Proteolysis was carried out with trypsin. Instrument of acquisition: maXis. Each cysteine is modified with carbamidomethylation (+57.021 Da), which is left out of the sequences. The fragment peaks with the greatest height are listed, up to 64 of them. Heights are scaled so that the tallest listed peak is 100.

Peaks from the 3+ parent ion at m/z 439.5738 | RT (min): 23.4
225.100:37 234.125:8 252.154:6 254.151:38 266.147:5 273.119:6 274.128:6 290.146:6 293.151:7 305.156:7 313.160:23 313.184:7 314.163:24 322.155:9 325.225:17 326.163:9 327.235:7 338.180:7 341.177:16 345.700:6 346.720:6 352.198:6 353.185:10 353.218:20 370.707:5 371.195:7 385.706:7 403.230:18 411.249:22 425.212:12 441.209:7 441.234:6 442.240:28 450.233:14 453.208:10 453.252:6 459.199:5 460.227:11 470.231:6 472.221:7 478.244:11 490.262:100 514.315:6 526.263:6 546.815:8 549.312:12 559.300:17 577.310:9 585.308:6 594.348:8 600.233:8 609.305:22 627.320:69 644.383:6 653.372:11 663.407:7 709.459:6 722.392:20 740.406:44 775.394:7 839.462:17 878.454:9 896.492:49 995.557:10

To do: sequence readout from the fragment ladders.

At charge 3+, a precursor m/z of 439.5738 gives a neutral mass of 1315.700 Da.

The y series goes from the C-terminus, and its starting value is water plus a proton (19.018):
y2 290.146: +271.128 = tentatively D + R, order unknown
y3 403.230: +113.084 = L/I
y4 490.262: +87.032 = S
y5 627.320: +137.058 = H
y6 740.406: +113.086 = L/I
y7 839.462: +99.056 = V
y8 896.492: +57.030 = G
y9 995.557: +99.065 = V
Last y ion to MH+: 321.15 = a gap that this step does not resolve

b ladder, read from the N-terminal end, beginning with a proton (1.007):
b2 225.100: +224.093 = tentatively H + S, order unknown
b3 322.155: +97.055 = P
b? 478.244: +156.089 = tentatively R, or G + V, order unknown
b? 577.310: +99.066 = V

Sequence with mass gaps: {224.093}PVGVLHSL{271.128}. L stands for leucine or isoleucine, which have the same mass.

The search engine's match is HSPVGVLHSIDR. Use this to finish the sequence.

- HS: calculated 224.091, observed 224.093
- DR: calculated 271.128, observed 271.128
The whole peptide comes to 1315.700 Da, against 1315.700 measured.

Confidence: firm
What each peak is: 225.100: b2 | 254.151: internal PVG | 273.119: y2-NH3 | 290.146: y2 | 305.156: y5-H2O^2+ | 314.163: y5^2+ | 322.155: b3 | 338.180: internal LHS | 345.700: b7^2+ | 353.218: internal PVGV | 370.707: y6^2+ | 403.230: y3 | 453.208: internal HSID | 460.227: b5-H2O | 478.244: b5 | 490.262: y4 | 546.815: y10^2+ | 549.312: a6 | 559.300: b6-H2O | 577.310: b6 | 609.305: y5-H2O | 627.320: y5 | 722.392: y6-H2O | 740.406: y6 | 839.462: y7 | 896.492: y8 | 995.557: y9